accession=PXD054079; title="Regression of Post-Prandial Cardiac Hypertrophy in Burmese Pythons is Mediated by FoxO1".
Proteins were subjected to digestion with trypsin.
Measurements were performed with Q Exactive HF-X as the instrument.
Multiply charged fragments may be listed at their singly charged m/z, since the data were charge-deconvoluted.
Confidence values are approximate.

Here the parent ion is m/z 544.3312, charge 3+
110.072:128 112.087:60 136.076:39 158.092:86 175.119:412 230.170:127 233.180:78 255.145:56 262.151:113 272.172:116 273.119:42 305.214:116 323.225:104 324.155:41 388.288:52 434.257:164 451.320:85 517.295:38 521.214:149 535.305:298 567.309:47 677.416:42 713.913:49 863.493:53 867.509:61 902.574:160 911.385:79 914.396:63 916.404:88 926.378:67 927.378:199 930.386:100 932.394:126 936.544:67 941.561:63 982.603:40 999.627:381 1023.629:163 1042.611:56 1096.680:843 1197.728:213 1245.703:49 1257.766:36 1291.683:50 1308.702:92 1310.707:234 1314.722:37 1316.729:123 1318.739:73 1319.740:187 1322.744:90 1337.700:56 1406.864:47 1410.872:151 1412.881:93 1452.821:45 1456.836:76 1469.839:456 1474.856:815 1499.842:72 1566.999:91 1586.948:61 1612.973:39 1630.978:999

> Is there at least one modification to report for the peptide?
Yes, specifically a TMTpro tag on the N-terminus and a TMTpro tag on K7.

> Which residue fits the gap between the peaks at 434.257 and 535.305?
The step is 101.048; threonine (T) has residue mass 101.048 and matches it.

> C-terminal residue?
It is arginine (R).

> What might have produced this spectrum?
(+304.21)-ETPPPTK(+304.21)PR [99%]

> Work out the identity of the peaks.
112.09 = immonium R-NH3, 158.09 = y1-NH3+, 175.12 = y1+, 255.15 = y2-NH3+, 272.17 = y2+, 305.21 = intact tag, 434.26 = b1+, 517.30 = b2-H2O+, 535.31 = b2+, 902.57 = y5+, 982.60 = y6-NH3+, 999.63 = y6+, 1096.68 = y7+, 1197.73 = y8+, 1630.98 = precursor+

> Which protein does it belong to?
Protein kinase C and casein kinase substrate in neurons protein 3 isoform X1 (PACSIN3, A0A9F5MX00), residues 337 to 345.

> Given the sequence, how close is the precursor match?
The calculated m/z equals 544.3306; accordingly, the error equals +1.1 ppm.

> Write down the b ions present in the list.
b1 and b2.